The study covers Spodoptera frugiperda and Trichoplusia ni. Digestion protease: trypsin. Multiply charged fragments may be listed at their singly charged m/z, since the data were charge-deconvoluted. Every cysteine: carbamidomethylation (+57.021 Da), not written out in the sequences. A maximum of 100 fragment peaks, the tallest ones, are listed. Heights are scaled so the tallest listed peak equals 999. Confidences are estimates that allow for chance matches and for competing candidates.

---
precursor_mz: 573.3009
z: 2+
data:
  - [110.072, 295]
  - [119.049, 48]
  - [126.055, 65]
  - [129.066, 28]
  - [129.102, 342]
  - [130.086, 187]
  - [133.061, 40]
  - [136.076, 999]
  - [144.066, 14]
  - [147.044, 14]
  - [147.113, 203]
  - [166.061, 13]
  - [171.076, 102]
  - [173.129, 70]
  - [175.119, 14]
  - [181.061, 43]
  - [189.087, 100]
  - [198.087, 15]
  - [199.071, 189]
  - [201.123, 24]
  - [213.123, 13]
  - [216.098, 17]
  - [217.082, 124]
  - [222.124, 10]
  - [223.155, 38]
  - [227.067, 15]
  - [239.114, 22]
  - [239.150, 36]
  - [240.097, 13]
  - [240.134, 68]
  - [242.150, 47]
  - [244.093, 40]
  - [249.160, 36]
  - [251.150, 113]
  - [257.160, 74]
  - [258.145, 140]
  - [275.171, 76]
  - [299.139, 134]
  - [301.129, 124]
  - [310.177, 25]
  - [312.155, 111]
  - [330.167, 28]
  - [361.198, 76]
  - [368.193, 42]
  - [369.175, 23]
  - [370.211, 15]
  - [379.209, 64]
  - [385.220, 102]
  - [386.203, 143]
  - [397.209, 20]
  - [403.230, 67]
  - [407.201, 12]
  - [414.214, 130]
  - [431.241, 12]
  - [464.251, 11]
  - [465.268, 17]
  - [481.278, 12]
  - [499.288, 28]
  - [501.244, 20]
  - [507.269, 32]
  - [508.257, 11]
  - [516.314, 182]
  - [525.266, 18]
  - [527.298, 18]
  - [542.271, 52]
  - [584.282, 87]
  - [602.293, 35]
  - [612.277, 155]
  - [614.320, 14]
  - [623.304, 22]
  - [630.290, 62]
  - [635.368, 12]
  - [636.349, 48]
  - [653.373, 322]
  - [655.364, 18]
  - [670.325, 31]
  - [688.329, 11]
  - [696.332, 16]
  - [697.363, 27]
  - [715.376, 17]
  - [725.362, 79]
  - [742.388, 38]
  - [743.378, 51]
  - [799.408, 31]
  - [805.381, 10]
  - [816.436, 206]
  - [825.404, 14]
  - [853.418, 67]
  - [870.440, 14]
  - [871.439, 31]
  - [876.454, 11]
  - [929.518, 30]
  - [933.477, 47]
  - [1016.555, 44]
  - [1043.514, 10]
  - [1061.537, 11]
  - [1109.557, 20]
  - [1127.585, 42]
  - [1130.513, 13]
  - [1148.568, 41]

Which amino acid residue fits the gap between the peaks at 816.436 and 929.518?
The gap equals 113.082 and corresponds to leucine or isoleucine (L/I), which has a residue mass of 113.084.

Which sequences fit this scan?
  ESLYHLQQK (prob. 99%)

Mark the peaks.
* 110.07 = imm H
* 129.10 = y1-H2O
* 130.09 = y1-NH3
* 136.08 = imm Y
* 147.11 = y1
* 173.13 = internal SL-CO
* 189.09 = a2
* 199.07 = b2-H2O
* 201.12 = internal SL
* 217.08 = b2
* 223.16 = internal HL-CO
* 242.15 = internal LQ
* 251.15 = internal HL
* 257.16 = y2-H2O
* 258.15 = y2-NH3
* 275.17 = y2
* 301.13 = internal YH
* 312.16 = b3-H2O
* 330.17 = b3
* 370.21 = internal LQQ
* 379.21 = internal HLQ
* 385.22 = y3-H2O
* 386.20 = y3-NH3
* 403.23 = y3
* 414.21 = internal LYH
* 465.27 = y7^2
* 499.29 = y4-NH3
* 501.24 = internal SLYH
* 507.27 = internal HLQQ
* 516.31 = y4
* 527.30 = internal LYHL
* 542.27 = internal YHLQ
* 602.29 = a5
* 612.28 = b5-H2O
* 630.29 = b5
* 636.35 = y5-NH3
* 653.37 = y5
* 715.38 = a6
* 725.36 = b6-H2O
* 743.38 = b6
* 799.41 = y6-NH3
* 816.44 = y6
* 853.42 = b7-H2O
* 871.44 = b7
* 929.52 = y7
* 1016.56 = y8

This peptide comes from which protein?
Dicer-2-PA (A0A2P1DM58, Spodoptera frugiperda), residues 1100 to 1108 (other genes whose proteins hold it: 2).